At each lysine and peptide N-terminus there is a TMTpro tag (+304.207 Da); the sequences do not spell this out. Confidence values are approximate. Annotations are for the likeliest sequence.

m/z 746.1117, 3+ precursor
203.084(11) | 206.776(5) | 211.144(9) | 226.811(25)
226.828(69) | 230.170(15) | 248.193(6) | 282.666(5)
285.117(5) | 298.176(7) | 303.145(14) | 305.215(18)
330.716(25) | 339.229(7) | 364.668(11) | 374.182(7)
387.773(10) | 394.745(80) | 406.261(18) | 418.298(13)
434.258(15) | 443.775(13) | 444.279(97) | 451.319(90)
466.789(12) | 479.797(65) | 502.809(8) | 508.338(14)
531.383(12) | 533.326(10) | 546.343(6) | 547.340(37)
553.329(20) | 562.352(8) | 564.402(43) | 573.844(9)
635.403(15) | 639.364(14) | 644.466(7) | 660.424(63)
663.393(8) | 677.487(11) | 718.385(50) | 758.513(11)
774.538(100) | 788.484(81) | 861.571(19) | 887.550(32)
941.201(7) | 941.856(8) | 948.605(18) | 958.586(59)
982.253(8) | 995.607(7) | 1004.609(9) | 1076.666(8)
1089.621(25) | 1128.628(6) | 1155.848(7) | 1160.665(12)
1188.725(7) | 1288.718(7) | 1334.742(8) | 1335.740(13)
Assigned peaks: 451.319: y1; 564.402: y2; 677.487: y3; 774.538: y4; 387.773: y4++; 861.571: y5; 948.605: y6; 1076.666: y7; 434.258: b1; 547.340: b2; 660.424: b3; 788.484: b4; 887.550: b5; 958.586: b6; 1089.621: b7; 1160.665: b8; 1288.718: b9; 406.261: a1; 203.084: internal AM; 211.144: internal PL; 298.176: internal SPL; 305.215: cleaved tag
Ranked matches: {"ELIQVAMAQSSPLIK": 0.99}
Modifications: only the fixed ones
Elemental formula: C88[13C]14H176N20[15N]4O28S
Calculated monoisotopic mass: 2235.3158 Da
Share of listed intensity explained: 48%
Bonds covered: 14 of 14
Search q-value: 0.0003
Taxon: Bdellovibrio bacteriovorus

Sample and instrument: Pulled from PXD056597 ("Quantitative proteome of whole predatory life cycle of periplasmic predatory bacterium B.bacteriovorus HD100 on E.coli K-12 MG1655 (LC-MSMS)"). Organism of origin: Bdellovibrio bacteriovorus HD100. Recorded for this sample: strain: HD100 and K-12 MG1655; material: cell pellet; genotype: wild type; medium: Ca/HEPES buffer. Protease used: trypsin. The peptides were measured on Orbitrap Fusion Lumos.